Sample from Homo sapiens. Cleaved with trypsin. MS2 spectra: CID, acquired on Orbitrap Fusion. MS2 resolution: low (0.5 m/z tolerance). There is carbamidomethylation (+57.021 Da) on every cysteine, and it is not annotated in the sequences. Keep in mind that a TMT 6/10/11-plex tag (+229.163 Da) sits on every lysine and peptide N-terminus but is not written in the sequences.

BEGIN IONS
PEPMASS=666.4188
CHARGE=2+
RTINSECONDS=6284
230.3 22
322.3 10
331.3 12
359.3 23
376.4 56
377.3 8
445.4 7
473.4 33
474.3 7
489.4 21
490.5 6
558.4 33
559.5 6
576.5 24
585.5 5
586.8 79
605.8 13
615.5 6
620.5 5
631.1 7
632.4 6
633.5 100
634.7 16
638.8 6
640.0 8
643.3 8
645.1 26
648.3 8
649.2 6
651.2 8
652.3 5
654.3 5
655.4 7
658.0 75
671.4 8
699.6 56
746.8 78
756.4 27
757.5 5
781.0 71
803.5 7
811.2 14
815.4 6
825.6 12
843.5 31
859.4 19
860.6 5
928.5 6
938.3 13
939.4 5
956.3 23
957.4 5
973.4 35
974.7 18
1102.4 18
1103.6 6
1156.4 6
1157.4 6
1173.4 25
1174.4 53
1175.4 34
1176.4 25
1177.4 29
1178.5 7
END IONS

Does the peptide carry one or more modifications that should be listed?
None to report.

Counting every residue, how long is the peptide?
Number of residues: 8.

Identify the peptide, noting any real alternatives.
  ENLLGSIK (prob. 0.99)

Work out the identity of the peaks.
376.4 is y1; 489.4 is y2; 576.5 is y3; 633.5 is y4; 746.8 is y5; 859.4 is y6; 973.4 is y7; 359.3 is b1; 473.4 is b2; 699.6 is b4; 756.4 is b5; 843.5 is b6; 615.5 is y4-H2O; 825.6 is b6-H2O; 331.3 is a1; 445.4 is a2; 558.4 is a3; 671.4 is a4; 377.3 is y1 M+1; 474.3 is b2 M+1; 490.5 is y2 M+1; 757.5 is b5 M+1; 860.6 is y6 M+1

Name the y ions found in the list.
y1, y2, y3, y4, y5, y6 and y7.

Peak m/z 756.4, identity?
m/z: 756.4 | Ion: b5 | Description: the first 5 residues (ENLLG), charge 1+